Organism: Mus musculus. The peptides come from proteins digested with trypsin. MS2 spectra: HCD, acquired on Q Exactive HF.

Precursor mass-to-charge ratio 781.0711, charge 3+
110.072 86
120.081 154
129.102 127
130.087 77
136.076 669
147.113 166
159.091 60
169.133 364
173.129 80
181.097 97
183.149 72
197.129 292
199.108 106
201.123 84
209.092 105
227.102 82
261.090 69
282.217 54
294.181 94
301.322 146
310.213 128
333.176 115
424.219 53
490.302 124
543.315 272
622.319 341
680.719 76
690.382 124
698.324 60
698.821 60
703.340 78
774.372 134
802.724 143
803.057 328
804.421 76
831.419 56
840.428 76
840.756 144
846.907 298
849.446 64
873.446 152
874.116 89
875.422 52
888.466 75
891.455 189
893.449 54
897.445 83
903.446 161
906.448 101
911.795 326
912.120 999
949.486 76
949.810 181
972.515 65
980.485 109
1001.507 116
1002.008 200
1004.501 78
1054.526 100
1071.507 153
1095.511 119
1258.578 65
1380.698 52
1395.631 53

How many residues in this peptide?
The peptide is 21 residues long.

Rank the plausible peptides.
EPIPVLPTVHYN(deam)MGGIPTNYK (very high)

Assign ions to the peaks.
110.07	immonium H
129.10	y1-H2O
130.09	y1-NH3
136.08	immonium Y
147.11	y1
199.11	a2
209.09	b2-H2O
227.10	b2
310.21	int(IPV)
424.22	y3
622.32	y5
698.32	y12++
698.82	y12++ 13C
846.91	y15++
849.45	y8
903.45	y16++
980.49	y9
1001.51	y18++
1002.01	y18++ 13C
1095.51	y10
1258.58	y11
1395.63	y12

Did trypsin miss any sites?
It has none.

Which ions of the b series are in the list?
b2.

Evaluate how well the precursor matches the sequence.
Error in ppm: +3.9 (calculated m/z 781.0681).

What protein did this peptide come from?
Succinate dehydrogenase [ubiquinone] flavoprotein subunit, mitochondrial (Sdha, Q8K2B3), residues 398 to 418.